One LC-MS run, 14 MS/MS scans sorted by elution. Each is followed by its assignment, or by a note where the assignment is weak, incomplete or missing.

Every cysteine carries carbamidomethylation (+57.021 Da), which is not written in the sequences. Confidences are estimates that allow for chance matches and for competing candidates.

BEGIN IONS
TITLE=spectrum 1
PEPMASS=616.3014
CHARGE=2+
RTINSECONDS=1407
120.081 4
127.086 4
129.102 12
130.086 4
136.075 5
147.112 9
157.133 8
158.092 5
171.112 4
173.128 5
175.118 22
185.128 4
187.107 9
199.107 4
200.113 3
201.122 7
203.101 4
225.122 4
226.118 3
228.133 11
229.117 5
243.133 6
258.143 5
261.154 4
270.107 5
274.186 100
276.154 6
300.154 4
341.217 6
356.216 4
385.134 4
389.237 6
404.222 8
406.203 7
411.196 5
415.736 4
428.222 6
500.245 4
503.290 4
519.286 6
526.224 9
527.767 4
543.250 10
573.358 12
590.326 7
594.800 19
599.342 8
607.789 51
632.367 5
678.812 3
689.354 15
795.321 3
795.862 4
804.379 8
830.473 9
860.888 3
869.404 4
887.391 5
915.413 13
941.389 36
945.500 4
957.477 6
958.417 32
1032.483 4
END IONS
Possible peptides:
1. (carb)-RLDDVSNDVR (0.98)
Share of listed intensity explained: 55%
Taxon: Homo sapiens
Fragment assignments: 158.092 is y_1-NH3; 175.118 is y_1; 187.107 is internal VS; 200.113 is b_1; 201.122 is internal LD-CO; 229.117 is internal LD; 274.186 is y_2; 411.196 is b_3-NH3; 428.222 is b_3; 526.224 is b_4-NH3; 543.250 is b_4; 607.789 is precursor-NH3²⁺; 689.354 is y_6; 804.379 is y_7; 941.389 is b_8-NH3; 958.417 is b_8; 1032.483 is y_9

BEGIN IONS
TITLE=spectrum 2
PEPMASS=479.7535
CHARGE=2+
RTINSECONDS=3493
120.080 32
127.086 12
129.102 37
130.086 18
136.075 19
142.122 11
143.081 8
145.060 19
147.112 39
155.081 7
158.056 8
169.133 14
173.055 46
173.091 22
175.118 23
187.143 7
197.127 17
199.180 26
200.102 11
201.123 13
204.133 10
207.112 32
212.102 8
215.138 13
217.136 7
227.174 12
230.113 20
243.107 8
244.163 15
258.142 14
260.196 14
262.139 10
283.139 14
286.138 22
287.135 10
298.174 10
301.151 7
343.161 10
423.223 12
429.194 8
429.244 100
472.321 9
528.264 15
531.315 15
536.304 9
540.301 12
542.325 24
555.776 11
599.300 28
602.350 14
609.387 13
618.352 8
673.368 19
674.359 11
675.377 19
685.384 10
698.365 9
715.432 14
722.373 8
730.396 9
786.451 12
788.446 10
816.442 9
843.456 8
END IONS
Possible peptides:
1. (carb)-ELMIPGGAK (0.99)
Share of listed intensity explained: 37%
Taxon: Homo sapiens
Fragment assignments: 129.102 is y_1-H2O; 130.086 is y_1-NH3; 145.060 is a_1; 147.112 is y_1; 173.055 is b_1; 201.123 is y_2-NH3; 212.102 is internal PGG; 258.142 is a_2; 283.139 is internal PGGA; 286.138 is b_2; 429.244 is y_5; 542.325 is y_6; 673.368 is y_7; 786.451 is y_8

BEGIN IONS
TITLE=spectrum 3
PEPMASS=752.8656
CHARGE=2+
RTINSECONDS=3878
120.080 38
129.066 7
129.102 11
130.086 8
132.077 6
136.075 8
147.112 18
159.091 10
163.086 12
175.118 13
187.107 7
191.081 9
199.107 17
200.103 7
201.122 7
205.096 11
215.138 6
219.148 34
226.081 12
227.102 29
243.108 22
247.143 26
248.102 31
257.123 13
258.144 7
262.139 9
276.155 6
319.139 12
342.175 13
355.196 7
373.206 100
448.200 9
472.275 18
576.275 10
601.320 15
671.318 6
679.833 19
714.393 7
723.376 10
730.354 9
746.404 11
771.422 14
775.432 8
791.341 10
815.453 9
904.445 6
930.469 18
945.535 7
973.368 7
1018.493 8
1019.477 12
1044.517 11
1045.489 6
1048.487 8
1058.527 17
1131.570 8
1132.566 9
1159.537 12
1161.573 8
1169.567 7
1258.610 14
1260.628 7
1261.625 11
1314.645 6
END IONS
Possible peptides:
1. (carb)-FGAQQDTIEVPEK (0.99)
Share of listed intensity explained: 52%
Taxon: Homo sapiens
Fragment assignments: 120.080 is F immonium; 129.066 is internal GA; 129.102 is y_1-H2O; 130.086 is y_1-NH3; 147.112 is y_1; 163.086 is a_1; 191.081 is b_1; 199.107 is internal PE-CO; 200.103 is internal AQ; 215.138 is internal TI; 227.102 is internal PE; 248.102 is b_2; 257.123 is internal QQ; 258.144 is y_2-H2O; 276.155 is y_2; 319.139 is b_3; 355.196 is y_3-H2O; 373.206 is y_3; 472.275 is y_4; 601.320 is y_5; 714.393 is y_6; 791.341 is b_7; 815.453 is y_7; 930.469 is y_8; 1058.527 is y_9; 1169.567 is y_10-NH3; 1314.645 is y_12

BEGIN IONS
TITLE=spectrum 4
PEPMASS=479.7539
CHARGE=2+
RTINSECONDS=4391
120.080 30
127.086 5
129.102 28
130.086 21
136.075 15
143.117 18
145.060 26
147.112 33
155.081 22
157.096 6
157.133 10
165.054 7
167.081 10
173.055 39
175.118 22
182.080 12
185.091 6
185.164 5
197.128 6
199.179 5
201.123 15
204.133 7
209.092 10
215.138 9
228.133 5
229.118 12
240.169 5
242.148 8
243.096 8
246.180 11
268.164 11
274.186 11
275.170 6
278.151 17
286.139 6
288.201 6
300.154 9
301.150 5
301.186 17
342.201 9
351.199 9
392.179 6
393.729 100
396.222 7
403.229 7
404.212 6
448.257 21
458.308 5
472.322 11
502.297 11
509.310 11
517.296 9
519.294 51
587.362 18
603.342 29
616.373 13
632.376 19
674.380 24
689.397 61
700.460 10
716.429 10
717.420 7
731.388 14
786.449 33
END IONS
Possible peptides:
1. (carb)-EPGIAGLMK (0.99)
Share of listed intensity explained: 50%
Taxon: Homo sapiens
Fragment assignments: 127.086 is internal PG-CO; 129.102 is y_1-H2O; 130.086 is y_1-NH3; 145.060 is a_1; 147.112 is y_1; 155.081 is internal PG; 173.055 is b_1; 242.148 is internal GIA; 268.164 is internal PGI; 278.151 is y_2; 393.729 is y_8²⁺; 396.222 is internal PGIAG; 448.257 is y_4; 519.294 is y_5; 632.376 is y_6; 689.397 is y_7; 786.449 is y_8

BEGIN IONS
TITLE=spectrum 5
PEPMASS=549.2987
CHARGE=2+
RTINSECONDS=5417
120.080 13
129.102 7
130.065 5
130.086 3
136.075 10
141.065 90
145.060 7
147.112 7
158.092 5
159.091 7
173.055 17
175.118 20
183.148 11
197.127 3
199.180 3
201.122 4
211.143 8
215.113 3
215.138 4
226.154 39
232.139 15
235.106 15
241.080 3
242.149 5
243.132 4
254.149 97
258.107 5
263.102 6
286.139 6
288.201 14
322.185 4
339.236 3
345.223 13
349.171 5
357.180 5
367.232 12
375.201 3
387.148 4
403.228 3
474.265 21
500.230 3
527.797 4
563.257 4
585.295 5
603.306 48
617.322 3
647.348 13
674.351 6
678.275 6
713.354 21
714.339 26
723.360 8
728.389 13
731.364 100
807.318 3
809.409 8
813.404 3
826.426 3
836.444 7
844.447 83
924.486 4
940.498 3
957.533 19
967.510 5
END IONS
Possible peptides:
1. (carb)-PLLQEELGR (0.99)
Share of listed intensity explained: 72%
Taxon: Homo sapiens
Fragment assignments: 141.065 is b_1; 158.092 is y_1-NH3; 175.118 is y_1; 215.113 is y_2-NH3; 215.138 is internal EL-CO; 226.154 is a_2; 232.139 is y_2; 242.149 is internal LQ; 243.132 is internal EL; 254.149 is b_2; 258.107 is internal QE; 339.236 is a_3; 345.223 is y_3; 357.180 is y_6-H2O²⁺; 367.232 is b_3; 387.148 is internal QEE; 474.265 is y_4; 500.230 is internal LQEE; 585.295 is y_5-H2O; 603.306 is y_5; 713.354 is y_6-H2O; 714.339 is y_6-NH3; 731.364 is y_6; 844.447 is y_7; 940.498 is y_8-NH3; 957.533 is y_8

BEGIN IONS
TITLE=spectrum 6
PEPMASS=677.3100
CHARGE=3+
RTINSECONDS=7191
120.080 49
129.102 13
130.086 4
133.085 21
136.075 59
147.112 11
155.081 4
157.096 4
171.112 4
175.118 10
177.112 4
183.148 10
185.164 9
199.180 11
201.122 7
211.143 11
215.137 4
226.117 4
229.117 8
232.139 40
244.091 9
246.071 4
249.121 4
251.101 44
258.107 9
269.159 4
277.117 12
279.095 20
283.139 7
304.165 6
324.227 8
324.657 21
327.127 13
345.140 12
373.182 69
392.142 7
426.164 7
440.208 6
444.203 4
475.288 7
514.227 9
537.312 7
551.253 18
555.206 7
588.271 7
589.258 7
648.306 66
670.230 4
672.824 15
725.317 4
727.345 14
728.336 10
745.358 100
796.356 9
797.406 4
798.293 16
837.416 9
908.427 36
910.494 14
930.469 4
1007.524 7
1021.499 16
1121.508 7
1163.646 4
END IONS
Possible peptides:
1. DYFEDQPLLYPPGFDGR isolated at M+1 (0.90)
Share of listed intensity explained: 72%
Taxon: Homo sapiens
Fragment assignments: 120.080 is F immonium; 136.075 is Y immonium; 155.081 is internal PG; 175.118 is y_1; 183.148 is internal PL-CO; 211.143 is internal PL; 226.117 is internal QP; 232.139 is y_2; 244.091 is internal DQ; 249.121 is internal FE-CO; 251.101 is a_2; 277.117 is internal FE; 279.095 is b_2; 324.227 is internal PLL; 324.657 is y_6²⁺; 373.182 is y_7²⁺; 392.142 is internal FED; 426.164 is b_3; 514.227 is internal PPGFD; 551.253 is y_5; 555.206 is b_4; 648.306 is y_6; 670.230 is b_5; 727.345 is y_7-H2O; 728.336 is y_7-NH3; 745.358 is y_7; 798.293 is b_6; 908.427 is y_8; 1021.499 is y_9; 1121.508 is b_9

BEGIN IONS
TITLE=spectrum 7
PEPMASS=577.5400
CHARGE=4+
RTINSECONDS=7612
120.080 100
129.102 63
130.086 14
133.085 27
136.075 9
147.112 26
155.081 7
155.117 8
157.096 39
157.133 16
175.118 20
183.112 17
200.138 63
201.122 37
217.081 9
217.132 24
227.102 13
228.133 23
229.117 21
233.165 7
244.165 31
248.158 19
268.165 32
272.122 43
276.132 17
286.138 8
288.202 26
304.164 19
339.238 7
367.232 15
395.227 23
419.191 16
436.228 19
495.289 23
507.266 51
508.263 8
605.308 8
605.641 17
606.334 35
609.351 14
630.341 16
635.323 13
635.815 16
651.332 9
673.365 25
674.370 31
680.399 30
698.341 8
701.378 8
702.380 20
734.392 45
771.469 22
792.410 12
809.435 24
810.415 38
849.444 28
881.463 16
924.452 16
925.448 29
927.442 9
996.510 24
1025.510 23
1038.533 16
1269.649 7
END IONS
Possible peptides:
1. NLPGLVQEGEPFSEEATLFTK isolated at M+1 (0.80)
2. NLPGLVQ(deam)EGEPFSEEATLFTK (0.05)
The extra dalton could be deamidation or an isotope peak.
Taxon: Homo sapiens
Fragment assignments (first sequence): 120.080 is F immonium; 129.102 is y_1-H2O; 130.086 is y_1-NH3; 147.112 is y_1; 200.138 is a_2; 228.133 is b_2; 248.158 is y_2; 268.165 is internal LPG; 367.232 is internal PGLV; 395.227 is y_3; 495.289 is b_5; 609.351 is y_5; 635.323 is y_11²⁺; 680.399 is y_6; 792.410 is y_7-NH3; 809.435 is y_7; 1025.510 is y_9; 1269.649 is y_11

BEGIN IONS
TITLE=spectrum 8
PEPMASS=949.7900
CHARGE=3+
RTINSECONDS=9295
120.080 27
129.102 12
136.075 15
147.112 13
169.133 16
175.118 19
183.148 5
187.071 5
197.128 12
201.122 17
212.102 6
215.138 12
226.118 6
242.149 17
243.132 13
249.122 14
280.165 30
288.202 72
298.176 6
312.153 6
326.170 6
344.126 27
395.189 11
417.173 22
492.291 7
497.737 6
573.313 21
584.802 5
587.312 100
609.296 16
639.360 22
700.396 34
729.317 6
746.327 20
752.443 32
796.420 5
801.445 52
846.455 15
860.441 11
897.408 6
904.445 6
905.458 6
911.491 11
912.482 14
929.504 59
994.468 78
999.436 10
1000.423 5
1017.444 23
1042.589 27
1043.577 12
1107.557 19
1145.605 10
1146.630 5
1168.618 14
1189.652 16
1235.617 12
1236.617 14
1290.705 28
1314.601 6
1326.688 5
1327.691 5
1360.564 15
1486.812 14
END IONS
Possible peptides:
1. ELAQNASSDTPMDPVTFIQTLPSDLR isolated at M+1 (0.90)
Share of listed intensity explained: 61%
Taxon: Homo sapiens
Fragment assignments: 120.080 is F immonium; 169.133 is internal PV-CO; 175.118 is y_1; 197.128 is internal PV; 201.122 is internal VT; 215.138 is a_2; 242.149 is internal IQ; 243.132 is b_2; 249.122 is internal TF; 280.165 is internal PVT-H2O; 288.202 is y_2; 298.176 is internal PVT; 312.153 is internal DPV; 344.126 is internal PMD; 587.312 is y_5; 609.296 is b_6-H2O; 700.396 is y_6; 801.445 is y_7; 911.491 is y_8-H2O; 912.482 is y_8-NH3; 929.504 is y_8; 999.436 is b_10-H2O; 1000.423 is b_10-NH3; 1017.444 is b_10; 1042.589 is y_9; 1189.652 is y_10; 1290.705 is y_11; 1360.564 is b_13; 1486.812 is y_13

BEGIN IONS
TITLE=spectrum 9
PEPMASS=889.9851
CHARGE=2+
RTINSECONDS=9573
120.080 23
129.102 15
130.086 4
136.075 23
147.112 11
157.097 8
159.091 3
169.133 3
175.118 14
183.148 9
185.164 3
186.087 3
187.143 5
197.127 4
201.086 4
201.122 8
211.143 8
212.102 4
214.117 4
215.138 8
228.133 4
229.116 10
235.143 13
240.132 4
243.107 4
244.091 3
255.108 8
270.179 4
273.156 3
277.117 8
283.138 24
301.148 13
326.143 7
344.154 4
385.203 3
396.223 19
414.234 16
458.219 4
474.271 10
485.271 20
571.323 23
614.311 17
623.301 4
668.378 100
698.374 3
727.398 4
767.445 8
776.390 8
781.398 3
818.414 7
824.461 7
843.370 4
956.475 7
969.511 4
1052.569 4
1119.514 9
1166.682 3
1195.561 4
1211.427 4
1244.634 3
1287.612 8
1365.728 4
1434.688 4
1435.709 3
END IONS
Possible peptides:
1. (carb)-LGSIAEIDLGVPPPVMK (0.99)
Share of listed intensity explained: 59%
Taxon: Homo sapiens
Fragment assignments: 129.102 is a_1; 130.086 is y_1-NH3; 147.112 is y_1; 157.097 is b_1; 169.133 is internal VP-CO; 197.127 is internal VP; 201.086 is internal AE; 201.122 is internal SI; 214.117 is b_2; 229.116 is internal ID; 270.179 is internal LGV; 273.156 is a_3; 283.138 is b_3-H2O; 301.148 is b_3; 385.203 is internal DLGV; 396.223 is b_4-H2O; 414.234 is b_4; 474.271 is y_4; 485.271 is b_5; 571.323 is y_5; 614.311 is b_6; 668.378 is y_6; 727.398 is b_7; 767.445 is y_7; 824.461 is y_8; 1052.569 is y_10; 1365.728 is y_13

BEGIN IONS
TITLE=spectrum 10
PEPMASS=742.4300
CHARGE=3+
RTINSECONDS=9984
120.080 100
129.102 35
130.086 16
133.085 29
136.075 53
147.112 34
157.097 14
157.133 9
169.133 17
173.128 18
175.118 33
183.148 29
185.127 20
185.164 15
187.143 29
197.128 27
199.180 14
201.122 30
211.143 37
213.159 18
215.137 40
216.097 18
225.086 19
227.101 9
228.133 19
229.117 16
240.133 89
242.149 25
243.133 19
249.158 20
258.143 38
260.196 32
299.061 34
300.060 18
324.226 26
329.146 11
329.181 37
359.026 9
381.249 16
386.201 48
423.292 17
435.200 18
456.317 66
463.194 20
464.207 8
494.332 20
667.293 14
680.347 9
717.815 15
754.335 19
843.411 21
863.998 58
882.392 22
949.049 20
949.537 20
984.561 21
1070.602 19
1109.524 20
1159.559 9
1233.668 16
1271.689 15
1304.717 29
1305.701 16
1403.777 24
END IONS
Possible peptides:
1. (carb)-TLAGLPLLVAYKEDEIPVLK (0.99)
Share of listed intensity explained: 43%
Taxon: Homo sapiens
Fragment assignments: 129.102 is y_1-H2O; 130.086 is y_1-NH3; 136.075 is Y immonium; 147.112 is y_1; 240.133 is b_2-H2O; 242.149 is internal LAG; 258.143 is b_2; 260.196 is y_2; 324.226 is internal LPL; 329.181 is b_3; 381.249 is internal GLPL; 386.201 is b_4; 423.292 is internal PLLV; 456.317 is y_4; 494.332 is internal PLLVA; 863.998 is y_15²⁺; 949.049 is y_17²⁺; 984.561 is y_18²⁺; 1070.602 is y_9; 1233.668 is y_10; 1403.777 is y_12

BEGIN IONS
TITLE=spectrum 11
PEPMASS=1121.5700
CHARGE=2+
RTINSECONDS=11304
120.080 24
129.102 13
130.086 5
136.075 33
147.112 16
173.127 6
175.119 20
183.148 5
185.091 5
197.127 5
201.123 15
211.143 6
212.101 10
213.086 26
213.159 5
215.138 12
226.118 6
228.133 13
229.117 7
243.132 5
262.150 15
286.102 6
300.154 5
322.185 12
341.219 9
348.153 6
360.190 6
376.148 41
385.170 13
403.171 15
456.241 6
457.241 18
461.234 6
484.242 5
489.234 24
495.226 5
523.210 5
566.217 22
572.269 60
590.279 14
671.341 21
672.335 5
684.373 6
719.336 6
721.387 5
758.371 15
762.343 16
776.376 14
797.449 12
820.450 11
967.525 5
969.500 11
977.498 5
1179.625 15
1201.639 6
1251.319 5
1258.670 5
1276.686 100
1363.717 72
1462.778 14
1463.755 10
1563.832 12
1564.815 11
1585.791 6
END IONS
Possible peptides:
1. (carb)-FPDYLTVSPPIGDLQVFYK (0.99)
Share of listed intensity explained: 64%
Taxon: Homo sapiens
Fragment assignments: 120.080 is F immonium; 129.102 is y_1-H2O; 130.086 is y_1-NH3; 136.075 is Y immonium; 147.112 is y_1; 173.127 is internal TV-CO; 183.148 is internal PI-CO; 185.091 is internal SP; 197.127 is internal LT-H2O; 201.123 is internal TV; 211.143 is internal PI; 213.086 is internal PD; 215.138 is internal LT; 228.133 is internal QV; 229.117 is internal DL; 341.219 is internal LQV; 376.148 is internal PDY; 456.241 is internal DLQV; 457.241 is y_3; 489.234 is internal PDYL; 566.217 is b_4; 590.279 is internal PDYLT; 684.373 is y_5; 762.343 is b_6-H2O; 797.449 is y_6; 969.500 is y_8; 1179.625 is y_10; 1258.670 is y_11-H2O; 1276.686 is y_11; 1363.717 is y_12; 1462.778 is y_13; 1563.832 is y_14

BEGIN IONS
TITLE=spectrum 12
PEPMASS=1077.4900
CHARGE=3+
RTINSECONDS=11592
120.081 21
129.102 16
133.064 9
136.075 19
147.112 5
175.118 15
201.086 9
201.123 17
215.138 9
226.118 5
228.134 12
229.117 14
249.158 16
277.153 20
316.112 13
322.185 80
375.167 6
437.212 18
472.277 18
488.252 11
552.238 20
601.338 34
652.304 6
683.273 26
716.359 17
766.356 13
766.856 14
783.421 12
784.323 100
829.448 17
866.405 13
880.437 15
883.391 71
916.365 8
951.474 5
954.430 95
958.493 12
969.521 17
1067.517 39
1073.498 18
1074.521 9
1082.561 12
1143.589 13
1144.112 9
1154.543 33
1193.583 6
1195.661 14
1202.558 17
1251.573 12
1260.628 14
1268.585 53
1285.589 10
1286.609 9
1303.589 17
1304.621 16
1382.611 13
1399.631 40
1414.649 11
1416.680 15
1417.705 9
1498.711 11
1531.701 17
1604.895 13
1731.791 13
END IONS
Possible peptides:
1. KMDLIDLEDETIDAEVMNSLAVTMDDFR isolated at M+1 (0.90)
Share of listed intensity explained: 75%
Taxon: Homo sapiens
Fragment assignments: 120.081 is F immonium; 175.118 is y_1; 201.086 is internal AE; 201.123 is internal SL; 215.138 is internal TI; 229.117 is internal DL; 316.112 is internal DAE; 322.185 is y_2; 375.167 is b_3; 437.212 is y_3; 488.252 is b_4; 552.238 is y_4; 601.338 is b_5; 652.304 is b_11²⁺; 683.273 is y_5; 716.359 is b_6; 766.356 is b_13²⁺; 766.856 is b_13²⁺ iso1; 784.323 is y_6; 829.448 is b_7; 866.405 is b_15²⁺; 883.391 is y_7; 954.430 is y_8; 958.493 is b_8; 1067.517 is y_9; 1073.498 is b_9; 1154.543 is y_10; 1202.558 is b_10; 1251.573 is y_11-NH3; 1268.585 is y_11; 1285.589 is b_11-H2O; 1303.589 is b_11; 1382.611 is y_12-NH3; 1399.631 is y_12; 1416.680 is b_12; 1498.711 is y_13; 1531.701 is b_13; 1731.791 is b_15

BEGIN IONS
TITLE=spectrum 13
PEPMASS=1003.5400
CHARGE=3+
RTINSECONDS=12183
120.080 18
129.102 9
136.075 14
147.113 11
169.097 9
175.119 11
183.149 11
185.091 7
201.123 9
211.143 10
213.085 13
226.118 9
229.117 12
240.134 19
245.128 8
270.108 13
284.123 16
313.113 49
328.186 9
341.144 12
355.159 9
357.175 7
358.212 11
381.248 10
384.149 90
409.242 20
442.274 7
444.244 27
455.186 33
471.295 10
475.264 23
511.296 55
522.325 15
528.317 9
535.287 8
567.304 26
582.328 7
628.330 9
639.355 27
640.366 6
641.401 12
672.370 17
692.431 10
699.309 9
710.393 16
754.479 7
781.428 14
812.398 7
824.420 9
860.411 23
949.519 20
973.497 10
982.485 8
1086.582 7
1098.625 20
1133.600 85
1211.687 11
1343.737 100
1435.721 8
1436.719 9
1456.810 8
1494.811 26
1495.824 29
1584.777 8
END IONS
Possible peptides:
1. (carb)-GPDAAPFLLGLLTNELPLPSPAAAGAPPAAR (0.99)
Share of listed intensity explained: 68%
Taxon: Homo sapiens
Fragment assignments: 120.080 is F immonium; 169.097 is internal AP; 175.119 is y_1; 183.149 is internal LP-CO; 185.091 is internal PS; 211.143 is internal LP; 213.085 is internal PD; 226.118 is internal GAP; 240.134 is internal AAP; 245.128 is internal PF; 284.123 is internal PDA; 313.113 is b_3; 355.159 is internal PDAA; 357.175 is internal NEL; 358.212 is internal PFL; 384.149 is b_4; 455.186 is b_5; 471.295 is internal PFLL; 475.264 is y_11²⁺; 511.296 is y_5; 528.317 is internal PFLLG; 567.304 is y_13²⁺; 582.328 is y_6; 639.355 is y_7; 641.401 is internal PFLLGL; 672.370 is y_15²⁺; 699.309 is b_7; 710.393 is y_8; 781.428 is y_9; 812.398 is b_8; 949.519 is y_11; 982.485 is b_10; 1133.600 is y_13; 1343.737 is y_15; 1456.810 is y_16

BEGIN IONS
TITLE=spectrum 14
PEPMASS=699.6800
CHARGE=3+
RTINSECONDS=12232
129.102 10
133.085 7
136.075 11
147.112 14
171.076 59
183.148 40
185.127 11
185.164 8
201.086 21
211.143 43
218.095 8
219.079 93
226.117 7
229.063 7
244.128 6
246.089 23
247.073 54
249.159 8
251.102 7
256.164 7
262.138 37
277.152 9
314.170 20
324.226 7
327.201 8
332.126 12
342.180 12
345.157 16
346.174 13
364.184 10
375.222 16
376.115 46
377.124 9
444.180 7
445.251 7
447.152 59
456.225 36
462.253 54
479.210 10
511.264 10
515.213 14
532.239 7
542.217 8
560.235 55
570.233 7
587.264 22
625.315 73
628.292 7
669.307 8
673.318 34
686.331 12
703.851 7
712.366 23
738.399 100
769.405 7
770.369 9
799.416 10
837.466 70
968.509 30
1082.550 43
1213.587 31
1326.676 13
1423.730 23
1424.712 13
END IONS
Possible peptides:
1. DMEALLPLMNMVIYSIDK isolated at M+1 (0.90)
Share of listed intensity explained: 86%
Taxon: Homo sapiens
Fragment assignments: 129.102 is y_1-H2O; 136.075 is Y immonium; 147.112 is y_1; 183.148 is internal LP-CO; 185.127 is internal AL; 201.086 is internal EA; 211.143 is internal LP; 218.095 is internal MN-CO; 219.079 is a_2; 229.063 is b_2-H2O; 244.128 is y_2-H2O; 246.089 is internal MN; 247.073 is b_2; 249.159 is internal IY-CO; 251.102 is internal YS; 262.138 is y_2; 277.152 is internal IY; 314.170 is internal EAL; 324.226 is internal LLP; 332.126 is internal MEA; 342.180 is internal PLM; 345.157 is internal NMV; 346.174 is internal IYS-H2O; 364.184 is internal IYS; 375.222 is y_3; 376.115 is b_3; 447.152 is b_4; 456.225 is internal PLMN; 462.253 is y_4; 479.210 is internal YSID; 532.239 is a_5; 560.235 is b_5; 587.264 is internal PLMNM; 625.315 is y_5; 673.318 is b_6; 686.331 is internal PLMNMV; 703.851 is y_12-NH3²⁺; 712.366 is y_12²⁺; 738.399 is y_6; 770.369 is b_7; 837.466 is y_7; 968.509 is y_8; 1082.550 is y_9; 1213.587 is y_10; 1326.676 is y_11; 1423.730 is y_12

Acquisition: Sample organism: Homo sapiens. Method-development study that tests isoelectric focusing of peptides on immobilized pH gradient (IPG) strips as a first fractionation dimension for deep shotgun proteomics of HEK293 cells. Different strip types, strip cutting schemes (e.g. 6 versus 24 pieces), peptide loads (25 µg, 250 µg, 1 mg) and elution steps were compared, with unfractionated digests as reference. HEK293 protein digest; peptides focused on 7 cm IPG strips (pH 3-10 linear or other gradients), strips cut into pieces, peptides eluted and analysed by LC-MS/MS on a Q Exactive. The sample: run type: fraction series; strain: HEK293; material: cells; dose: 1 mg peptide; fraction: 01. The sample was digested using trypsin. Method used for fragmentation: HCD.